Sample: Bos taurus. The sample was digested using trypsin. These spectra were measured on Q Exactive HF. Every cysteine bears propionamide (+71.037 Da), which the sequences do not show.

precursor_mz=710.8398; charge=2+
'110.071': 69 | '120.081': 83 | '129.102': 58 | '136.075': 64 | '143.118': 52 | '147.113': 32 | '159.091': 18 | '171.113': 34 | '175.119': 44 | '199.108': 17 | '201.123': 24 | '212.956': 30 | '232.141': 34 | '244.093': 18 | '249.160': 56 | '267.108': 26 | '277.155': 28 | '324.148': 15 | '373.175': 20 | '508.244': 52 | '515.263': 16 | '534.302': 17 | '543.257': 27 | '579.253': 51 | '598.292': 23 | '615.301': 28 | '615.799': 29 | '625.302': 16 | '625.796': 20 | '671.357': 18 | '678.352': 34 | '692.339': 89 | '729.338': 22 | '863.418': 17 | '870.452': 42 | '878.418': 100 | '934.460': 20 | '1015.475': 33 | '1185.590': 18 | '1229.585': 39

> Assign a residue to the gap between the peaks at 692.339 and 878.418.
Gap of 186.079 observed, consistent with residue mass 186.079 for tryptophan (W).

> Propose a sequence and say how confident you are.
YLEHWLSMEGR [0.99]

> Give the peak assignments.
878.418 y7
692.339 y6
110.071 Imm-H
136.075 Imm-Y
249.160 a2
508.244 y8(2+)
579.253 y5
175.119 y1
232.141 y2
1015.475 y8
277.155 b2
543.257 b4
267.108 internal EH
201.123 internal LS
729.338 b5
159.091 Imm-W
515.263 a4
324.148 internal HW

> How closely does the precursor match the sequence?
The calculated m/z equals 710.8375; accordingly, the error equals +3.2 ppm.

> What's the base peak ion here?
The ion y7 gives the peak at m/z 878.418; it corresponds to the last 7 residues (WLSMEGR), charge 1+.